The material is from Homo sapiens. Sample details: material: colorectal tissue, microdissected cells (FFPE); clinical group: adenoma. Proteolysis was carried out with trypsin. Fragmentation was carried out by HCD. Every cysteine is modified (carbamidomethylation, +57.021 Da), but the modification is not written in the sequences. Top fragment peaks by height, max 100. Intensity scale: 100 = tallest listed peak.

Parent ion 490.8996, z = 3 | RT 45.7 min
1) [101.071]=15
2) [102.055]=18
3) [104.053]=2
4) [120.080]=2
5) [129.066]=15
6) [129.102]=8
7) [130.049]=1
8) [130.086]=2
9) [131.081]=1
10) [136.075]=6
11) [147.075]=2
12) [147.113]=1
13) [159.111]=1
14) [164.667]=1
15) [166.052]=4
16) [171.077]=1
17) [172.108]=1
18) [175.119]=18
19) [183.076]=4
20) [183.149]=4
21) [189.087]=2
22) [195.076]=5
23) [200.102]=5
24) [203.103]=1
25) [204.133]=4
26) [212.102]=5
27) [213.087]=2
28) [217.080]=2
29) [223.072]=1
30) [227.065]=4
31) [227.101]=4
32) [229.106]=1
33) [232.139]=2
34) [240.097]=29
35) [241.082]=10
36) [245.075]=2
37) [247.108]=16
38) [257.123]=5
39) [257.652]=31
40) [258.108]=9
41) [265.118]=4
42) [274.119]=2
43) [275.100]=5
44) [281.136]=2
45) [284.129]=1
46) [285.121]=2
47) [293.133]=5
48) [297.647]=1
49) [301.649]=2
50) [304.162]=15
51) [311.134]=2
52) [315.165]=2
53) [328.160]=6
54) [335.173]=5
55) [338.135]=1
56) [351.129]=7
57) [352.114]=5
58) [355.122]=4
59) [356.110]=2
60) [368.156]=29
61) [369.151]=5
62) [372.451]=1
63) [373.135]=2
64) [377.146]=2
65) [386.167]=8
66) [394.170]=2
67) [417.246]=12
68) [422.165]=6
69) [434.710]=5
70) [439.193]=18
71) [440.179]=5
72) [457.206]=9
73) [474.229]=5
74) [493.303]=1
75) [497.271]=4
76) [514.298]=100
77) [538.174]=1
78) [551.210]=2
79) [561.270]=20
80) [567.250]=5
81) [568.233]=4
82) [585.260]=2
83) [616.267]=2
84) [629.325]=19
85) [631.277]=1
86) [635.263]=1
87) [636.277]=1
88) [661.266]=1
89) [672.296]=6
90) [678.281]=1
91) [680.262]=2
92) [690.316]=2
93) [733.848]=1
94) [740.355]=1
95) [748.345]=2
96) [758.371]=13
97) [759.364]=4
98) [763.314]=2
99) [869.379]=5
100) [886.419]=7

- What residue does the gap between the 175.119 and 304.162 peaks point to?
  Delta = 129.043; match: glutamate (E) (residue mass 129.043).

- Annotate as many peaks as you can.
  175.119 is y1+ | 304.162 is y2+ | 417.246 is y3+ | 514.298 is y4+ | 257.652 is y4++ | 629.325 is y5+ | 315.165 is y5++ | 758.371 is y6+ | 886.419 is y7+ | 258.108 is b2+ | 386.167 is b3+ | 457.206 is b4+ | 585.260 is b5+ | 497.271 is y4-NH3+ | 740.355 is y6-H2O+ | 434.710 is y7-H2O++ | 240.097 is b2-H2O+ | 241.082 is b2-NH3+ | 368.156 is b3-H2O+ | 439.193 is b4-H2O+ | 440.179 is b4-NH3+ | 567.250 is b5-H2O+ | 568.233 is b5-NH3+ | 102.055 is a1+ | 172.108 is int(QA-CO) | 200.102 is int(QA) | 213.087 is int(DP) | 217.080 is int(ED-CO) | 227.065 is int(ED-H2O) | 245.075 is int(ED) | 257.123 is int(QQ) | 328.160 is int(QQA) | 355.122 is int(QED-H2O) | 373.135 is int(QED) | 101.071 is imm(Q)

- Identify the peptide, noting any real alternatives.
  EQQAQQEDPIER (prob. 99%)

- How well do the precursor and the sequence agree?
  The calculated value is m/z 490.8988, and the resulting error is +1.6 ppm.

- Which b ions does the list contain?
  b2, b3, b4 and b5.